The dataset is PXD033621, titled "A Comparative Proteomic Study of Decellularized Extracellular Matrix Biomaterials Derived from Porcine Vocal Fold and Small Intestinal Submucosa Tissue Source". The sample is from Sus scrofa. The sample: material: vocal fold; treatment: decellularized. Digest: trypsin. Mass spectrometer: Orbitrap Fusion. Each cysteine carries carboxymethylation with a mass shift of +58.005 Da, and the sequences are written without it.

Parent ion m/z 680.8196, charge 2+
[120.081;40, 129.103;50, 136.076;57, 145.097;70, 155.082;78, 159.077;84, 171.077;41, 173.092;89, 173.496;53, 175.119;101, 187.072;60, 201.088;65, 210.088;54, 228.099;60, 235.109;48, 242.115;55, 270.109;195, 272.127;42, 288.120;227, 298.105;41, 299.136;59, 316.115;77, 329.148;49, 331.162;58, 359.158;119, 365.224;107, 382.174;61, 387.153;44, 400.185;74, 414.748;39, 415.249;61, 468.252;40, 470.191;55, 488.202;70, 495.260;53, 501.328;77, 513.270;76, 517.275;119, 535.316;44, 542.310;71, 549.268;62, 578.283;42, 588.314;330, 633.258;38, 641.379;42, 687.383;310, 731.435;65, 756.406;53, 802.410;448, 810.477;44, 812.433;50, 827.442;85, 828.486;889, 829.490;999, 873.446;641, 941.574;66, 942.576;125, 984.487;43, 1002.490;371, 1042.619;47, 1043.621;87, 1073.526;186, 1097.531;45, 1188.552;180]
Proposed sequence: ATDAEADVAS(+27.99)LNR (85%)
PTMs: formylation on S10
Formula: C54H89N17O24
Theoretical neutral mass: 1359.6266 Da
Precursor error: -1.5 ppm
Explained intensity: 51%
Cleavages seen: 9 of 12
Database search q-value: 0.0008
Neutral mass: 1359.625 Da
Peak identities: 145.10 -> a2; 155.08 -> b2-H2O; 159.08 -> DA-CO internal; 173.09 -> b2; 175.12 -> y1; 187.07 -> DA internal; 201.09 -> AE internal; 270.11 -> b3-H2O; 272.13 -> AEA internal; 288.12 -> b3; 298.11 -> DAE-H2O internal; 316.12 -> DAE internal; 331.16 -> a4; 359.16 -> b4; 387.15 -> DAEA internal; 470.19 -> b5-H2O; 488.20 -> b5; 517.28 -> y4; 588.31 -> y5; 687.38 -> y6; 802.41 -> y7; 873.45 -> y8; 984.49 -> y9-H2O; 1002.49 -> y9; 1073.53 -> y10; 1188.55 -> y11